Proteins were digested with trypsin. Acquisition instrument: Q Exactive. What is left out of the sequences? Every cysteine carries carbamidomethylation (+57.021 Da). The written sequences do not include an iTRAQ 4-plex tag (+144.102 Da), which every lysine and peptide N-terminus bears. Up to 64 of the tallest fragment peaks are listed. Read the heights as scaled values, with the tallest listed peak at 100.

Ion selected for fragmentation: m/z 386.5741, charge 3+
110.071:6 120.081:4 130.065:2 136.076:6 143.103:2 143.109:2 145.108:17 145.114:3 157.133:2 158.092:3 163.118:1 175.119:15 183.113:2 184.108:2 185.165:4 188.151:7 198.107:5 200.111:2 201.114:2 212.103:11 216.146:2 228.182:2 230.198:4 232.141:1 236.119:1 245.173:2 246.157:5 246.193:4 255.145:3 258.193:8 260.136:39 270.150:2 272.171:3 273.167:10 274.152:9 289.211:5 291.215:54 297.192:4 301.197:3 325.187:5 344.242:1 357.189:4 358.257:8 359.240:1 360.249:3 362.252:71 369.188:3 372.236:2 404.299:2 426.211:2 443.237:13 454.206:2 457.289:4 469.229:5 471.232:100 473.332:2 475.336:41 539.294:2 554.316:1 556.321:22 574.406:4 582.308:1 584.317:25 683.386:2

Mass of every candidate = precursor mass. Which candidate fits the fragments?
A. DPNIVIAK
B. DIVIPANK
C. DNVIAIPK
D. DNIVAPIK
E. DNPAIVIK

It's A: DPNIVIAK.

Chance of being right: 99%
Peak annotations: cleaved tag = 145.11; int PN-CO = 184.11; int PN = 212.10; a1+ = 232.14; b1+ = 260.14; y1+ = 291.22; int PNI = 325.19; y2-H2O+ = 344.24; b2+ = 357.19; y2+ = 362.25; a3+ = 443.24; b3-NH3+ = 454.21; b3+ = 471.23; y3+ = 475.34; a4+ = 556.32; y4+ = 574.41; b4+ = 584.32; b5+ = 683.39